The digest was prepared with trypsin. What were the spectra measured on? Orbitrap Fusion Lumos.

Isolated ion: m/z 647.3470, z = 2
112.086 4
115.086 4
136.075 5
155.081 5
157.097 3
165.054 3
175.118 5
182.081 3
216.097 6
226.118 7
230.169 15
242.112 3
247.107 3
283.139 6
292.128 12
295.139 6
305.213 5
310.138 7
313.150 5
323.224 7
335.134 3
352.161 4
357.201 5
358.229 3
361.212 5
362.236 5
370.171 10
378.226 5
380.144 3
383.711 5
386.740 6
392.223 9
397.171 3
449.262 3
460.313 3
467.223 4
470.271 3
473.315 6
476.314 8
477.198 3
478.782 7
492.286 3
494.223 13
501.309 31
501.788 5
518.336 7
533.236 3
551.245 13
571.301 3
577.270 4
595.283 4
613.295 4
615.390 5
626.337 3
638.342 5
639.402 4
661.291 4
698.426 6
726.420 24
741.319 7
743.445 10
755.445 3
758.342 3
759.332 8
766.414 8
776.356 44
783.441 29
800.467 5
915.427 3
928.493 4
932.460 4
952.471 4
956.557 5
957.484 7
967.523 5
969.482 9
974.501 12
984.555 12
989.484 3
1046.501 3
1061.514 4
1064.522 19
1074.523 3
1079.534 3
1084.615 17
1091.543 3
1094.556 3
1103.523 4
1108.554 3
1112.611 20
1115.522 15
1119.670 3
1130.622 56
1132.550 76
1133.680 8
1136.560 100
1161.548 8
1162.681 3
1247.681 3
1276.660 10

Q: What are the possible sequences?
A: [+304.2071]-GRPQGPSQY
How sure: 99%

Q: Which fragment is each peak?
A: 182.081 = y(1) | 310.138 = y(2) | 397.171 = y(3) | 494.223 = y(4) | 551.245 = y(5) | 776.356 = y(7) | 932.460 = y(8) | 362.236 = b(1) | 518.336 = b(2) | 615.390 = b(3) | 743.445 = b(4) | 800.467 = b(5) | 449.262 = b(6)++ | 984.555 = b(7) | 1112.611 = b(8) | 292.128 = y(2)-H2O | 380.144 = y(3)-NH3 | 477.198 = y(4)-NH3 | 533.236 = y(5)-H2O | 661.291 = y(6)-H2O | 758.342 = y(7)-H2O | 759.332 = y(7)-NH3 | 915.427 = y(8)-NH3 | 501.309 = b(2)-NH3 | 726.420 = b(4)-NH3 | 783.441 = b(5)-NH3 | 392.223 = b(5)-NH3++ | 967.523 = b(7)-NH3 | 956.557 = a(7) | 1084.615 = a(8) | 638.342 = precursor-H2O++ | 242.112 = GPS internal | 283.139 = PQG internal | 295.139 = PSQ-H2O internal | 313.150 = PSQ internal | 370.171 = QGPS internal | 467.223 = PQGPS internal | 595.283 = PQGPSQ internal | 112.086 = imm(R-NH3) | 136.075 = imm(Y) | 305.213 = whole tag

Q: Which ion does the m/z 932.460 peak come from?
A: m/z 932.460 = y(8); the last 8 residues (RPQGPSQY), charge 1+.

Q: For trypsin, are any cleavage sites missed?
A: No site was missed.

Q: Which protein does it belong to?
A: Filaggrin family member 2 (Flg2, A0AAA9WWH7), residues 3878 to 3886.

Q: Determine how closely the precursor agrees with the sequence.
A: That is an error of -0.3 ppm, since the calculated m/z is 647.3472.